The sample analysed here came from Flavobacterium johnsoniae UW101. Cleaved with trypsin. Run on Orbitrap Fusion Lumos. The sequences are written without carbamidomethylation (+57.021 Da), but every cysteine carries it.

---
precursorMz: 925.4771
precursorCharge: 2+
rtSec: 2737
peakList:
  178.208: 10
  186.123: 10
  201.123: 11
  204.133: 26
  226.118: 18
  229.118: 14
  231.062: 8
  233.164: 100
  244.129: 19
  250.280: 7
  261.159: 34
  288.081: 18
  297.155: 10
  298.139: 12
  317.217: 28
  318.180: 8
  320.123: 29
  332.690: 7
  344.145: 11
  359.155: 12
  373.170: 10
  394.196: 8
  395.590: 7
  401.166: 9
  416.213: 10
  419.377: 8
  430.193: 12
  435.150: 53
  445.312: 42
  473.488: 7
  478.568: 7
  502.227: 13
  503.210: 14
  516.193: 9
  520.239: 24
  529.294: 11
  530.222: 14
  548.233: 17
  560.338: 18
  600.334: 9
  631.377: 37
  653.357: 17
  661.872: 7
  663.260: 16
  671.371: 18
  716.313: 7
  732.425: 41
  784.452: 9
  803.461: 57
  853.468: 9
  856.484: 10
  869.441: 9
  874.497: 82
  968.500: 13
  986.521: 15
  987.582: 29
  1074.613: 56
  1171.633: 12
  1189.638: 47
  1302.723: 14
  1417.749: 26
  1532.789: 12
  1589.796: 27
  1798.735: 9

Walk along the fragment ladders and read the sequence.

From precursor m/z 925.4771 and charge 2+, the neutral mass comes to 1848.940 Da.

y series from the C-terminal end, starting value H2O + H+ (19.018):
y2 204.133: +185.115 = a gap (could be G + K, in either order)
y3 317.217: +113.084 = L/I
y4 445.312: +128.095 = K
y5 560.338: +115.026 = D
y6 631.377: +71.039 = A
y7 732.425: +101.048 = T
y8 803.461: +71.036 = A
y9 874.497: +71.036 = A
y10 987.582: +113.085 = L/I
y11 1074.613: +87.031 = S
y12 1189.638: +115.025 = D
y13 1302.723: +113.085 = L/I
y14 1417.749: +115.026 = D
y15 1532.789: +115.040 = D
y16 1589.796: +57.007 = G
Step from the final y ion to the whole peptide (MH+): 260.15 = a gap (could be F + L/I, in either order)

b series, N-terminal end first, starting from the mass of a proton (1.007):
b2 261.159: +260.152 = a gap (could be F + L/I, in either order)
b3 318.180: +57.021 = G
b5 548.233: +230.053 = tentatively D + D

That gives [gap 260.152]GDDLDSLAATADKL[gap 185.115]; these steps do not settle the rest. Each L may be isoleucine.

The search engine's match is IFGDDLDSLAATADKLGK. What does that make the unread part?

260.152 = IF (calculated 260.152)
185.115 = GK (calculated 185.116)
Total: 1848.947 Da calculated, 1848.940 Da from the precursor.

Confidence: 0.99
Interpreted peaks:
204.133	y2
317.217	y3
445.312	y4
560.338	y5
631.377	y6
732.425	y7
803.461	y8
874.497	y9
987.582	y10
1074.613	y11
1189.638	y12
1302.723	y13
1417.749	y14
1532.789	y15
1589.796	y16
261.159	b2
318.180	b3
548.233	b5
186.123	y2-H2O
856.484	y9-H2O
529.294	y11-NH3(2+)
1171.633	y12-H2O
530.222	b5-H2O
233.164	a2
520.239	a5
201.123	int(SL)
229.118	int(DL)
231.062	int(DD)
244.129	int(DK)
288.081	int(GDD)
320.123	int(FGD)
344.145	int(DDL)
359.155	int(ATAD)
401.166	int(GDDL)
416.213	int(TADK)
435.150	int(FGDD)